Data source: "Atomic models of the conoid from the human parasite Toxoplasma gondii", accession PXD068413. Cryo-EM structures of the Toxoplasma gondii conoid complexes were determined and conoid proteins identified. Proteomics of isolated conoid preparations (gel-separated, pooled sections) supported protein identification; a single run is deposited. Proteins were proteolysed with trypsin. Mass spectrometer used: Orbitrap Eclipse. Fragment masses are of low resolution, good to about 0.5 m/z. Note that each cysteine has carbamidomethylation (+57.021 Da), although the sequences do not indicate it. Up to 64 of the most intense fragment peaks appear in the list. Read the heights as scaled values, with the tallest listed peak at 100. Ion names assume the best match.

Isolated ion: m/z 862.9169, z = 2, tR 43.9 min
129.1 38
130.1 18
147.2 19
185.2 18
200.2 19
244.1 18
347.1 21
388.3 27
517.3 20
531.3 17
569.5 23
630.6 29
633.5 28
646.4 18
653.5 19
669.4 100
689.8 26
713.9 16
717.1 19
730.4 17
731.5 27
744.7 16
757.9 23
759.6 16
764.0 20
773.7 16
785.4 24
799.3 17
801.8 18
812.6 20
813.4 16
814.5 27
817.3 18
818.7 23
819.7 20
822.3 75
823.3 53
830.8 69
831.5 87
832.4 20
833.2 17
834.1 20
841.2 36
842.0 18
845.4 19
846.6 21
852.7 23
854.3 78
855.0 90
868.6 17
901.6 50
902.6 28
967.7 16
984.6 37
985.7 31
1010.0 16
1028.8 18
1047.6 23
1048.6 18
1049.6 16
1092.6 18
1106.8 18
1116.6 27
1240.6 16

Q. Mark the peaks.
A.
* 388.3 = y4
* 517.3 = y5 +E
* 630.6 = y6 +L
* 759.6 = y7 +E
* 830.8 = y8 +A
* 901.6 = y9 +A
* 646.4 = y12²⁺ +DKM[+15.9949]
* 799.3 = y15²⁺ +AFS
* 200.2 = b2 +QA
* 347.1 = b3 +F
* 669.4 = b12²⁺
* 812.6 = y8-H2O
* 531.3 = b5-H2O
* 854.3 = precursor-H2O²⁺
* 902.6 = y9 isotope

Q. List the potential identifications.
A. QAFSDKM[+15.9949]AAELEAAAR (confident)

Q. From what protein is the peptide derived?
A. Ribosomal protein RPL4 (RPL4, S8ESF3), residues 416 to 431.

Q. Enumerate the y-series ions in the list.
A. y4, y5, y6, y7, y8, y9, y12 and y15.

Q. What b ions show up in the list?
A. b2, b3 and b12.

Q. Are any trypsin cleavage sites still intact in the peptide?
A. Yes; the enzyme missed 1, after K6.